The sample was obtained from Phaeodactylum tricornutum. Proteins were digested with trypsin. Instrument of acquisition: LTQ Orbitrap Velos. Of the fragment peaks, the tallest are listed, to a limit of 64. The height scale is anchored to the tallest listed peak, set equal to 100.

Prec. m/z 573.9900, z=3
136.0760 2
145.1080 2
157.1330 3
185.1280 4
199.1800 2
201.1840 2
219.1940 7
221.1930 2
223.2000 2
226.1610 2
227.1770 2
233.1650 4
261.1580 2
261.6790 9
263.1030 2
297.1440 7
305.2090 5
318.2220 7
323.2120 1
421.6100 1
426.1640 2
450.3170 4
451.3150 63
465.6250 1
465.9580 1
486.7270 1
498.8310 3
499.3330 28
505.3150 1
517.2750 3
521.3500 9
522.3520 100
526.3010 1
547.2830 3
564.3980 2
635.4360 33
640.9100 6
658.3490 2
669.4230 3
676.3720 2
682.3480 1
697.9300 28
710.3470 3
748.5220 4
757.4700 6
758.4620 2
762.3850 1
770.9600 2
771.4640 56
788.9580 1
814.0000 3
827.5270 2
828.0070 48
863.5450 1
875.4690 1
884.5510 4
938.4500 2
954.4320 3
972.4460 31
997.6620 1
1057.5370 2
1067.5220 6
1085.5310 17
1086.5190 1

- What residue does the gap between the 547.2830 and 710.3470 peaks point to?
  The gap equals 163.0640 and corresponds to tyrosine (Y), which has a residue mass of 163.0633.

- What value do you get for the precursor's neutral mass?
  The neutral mass is 1718.948 Da, from (m/z − 1.00728) × 3.

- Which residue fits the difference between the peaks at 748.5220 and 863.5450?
  The distance between the peaks is 115.0230, which fits the residue mass of aspartate (D), 115.0269.

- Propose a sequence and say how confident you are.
  LFGTQYFDLLAK(itraq8) [0.99]

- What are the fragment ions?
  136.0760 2 imm(Y)
145.1080 2 ?
157.1330 3 int LA-CO
185.1280 4 int LA
199.1800 2 ?
201.1840 2 ?
219.1940 7 ?
221.1930 2 ?
223.2000 2 ?
226.1610 2 y1++
227.1770 2 ?
233.1650 4 a2
261.1580 2 b2
261.6790 9 y2++
263.1030 2 int FD
297.1440 7 ?
305.2090 5 tag ion
318.2220 7 y3++
323.2120 1 ?
421.6100 1 ?
426.1640 2 int YFD
450.3170 4 ?
451.3150 63 y1
465.6250 1 ?
465.9580 1 ?
486.7270 1 ?
498.8310 3 ?
499.3330 28 ?
505.3150 1 ?
517.2750 3 ?
521.3500 9 ?
522.3520 100 y2
526.3010 1 ?
547.2830 3 b5
564.3980 2 ?
635.4360 33 y3
640.9100 6 ?
658.3490 2 ?
669.4230 3 ?
676.3720 2 ?
682.3480 1 a6
697.9300 28 ?
710.3470 3 b6
748.5220 4 y4
757.4700 6 ?
758.4620 2 ?
762.3850 1 ?
770.9600 2 ?
771.4640 56 ?
788.9580 1 ?
814.0000 3 ?
827.5270 2 ?
828.0070 48 ?
863.5450 1 y5
875.4690 1 ?
884.5510 4 ?
938.4500 2 ?
954.4320 3 b8-H2O
972.4460 31 b8
997.6620 1 ?
1057.5370 2 ?
1067.5220 6 b9-H2O
1085.5310 17 b9
1086.5190 1 ?

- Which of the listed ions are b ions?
  b2, b5, b6, b8 and b9.

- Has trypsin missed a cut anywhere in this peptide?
  No.